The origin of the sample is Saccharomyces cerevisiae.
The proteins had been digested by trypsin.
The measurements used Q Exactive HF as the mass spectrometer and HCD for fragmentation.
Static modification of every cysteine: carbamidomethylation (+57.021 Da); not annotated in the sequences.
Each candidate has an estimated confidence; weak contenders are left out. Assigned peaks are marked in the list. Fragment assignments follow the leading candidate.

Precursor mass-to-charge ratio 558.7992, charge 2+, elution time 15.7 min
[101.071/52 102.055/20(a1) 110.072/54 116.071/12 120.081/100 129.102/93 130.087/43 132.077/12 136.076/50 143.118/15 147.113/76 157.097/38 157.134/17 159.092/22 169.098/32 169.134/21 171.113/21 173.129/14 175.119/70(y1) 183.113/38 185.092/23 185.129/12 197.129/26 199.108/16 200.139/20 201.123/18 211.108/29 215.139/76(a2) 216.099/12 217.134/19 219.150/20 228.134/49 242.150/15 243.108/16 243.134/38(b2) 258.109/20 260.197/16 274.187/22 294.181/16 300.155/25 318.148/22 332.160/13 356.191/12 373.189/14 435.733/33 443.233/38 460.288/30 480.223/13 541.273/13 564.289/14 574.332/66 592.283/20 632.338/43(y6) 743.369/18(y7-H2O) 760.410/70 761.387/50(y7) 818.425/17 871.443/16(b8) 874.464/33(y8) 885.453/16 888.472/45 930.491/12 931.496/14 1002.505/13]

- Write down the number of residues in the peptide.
  Its length is 10 residues.

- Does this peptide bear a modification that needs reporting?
  No modification to report.

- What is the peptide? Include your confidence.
  EIIESGELAR (0.90)

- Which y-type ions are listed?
  y1, y6, y7 and y8.

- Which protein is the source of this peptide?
  Uncharacterized protein YPL067C (YPL067C, Q02754), residues 23 to 32.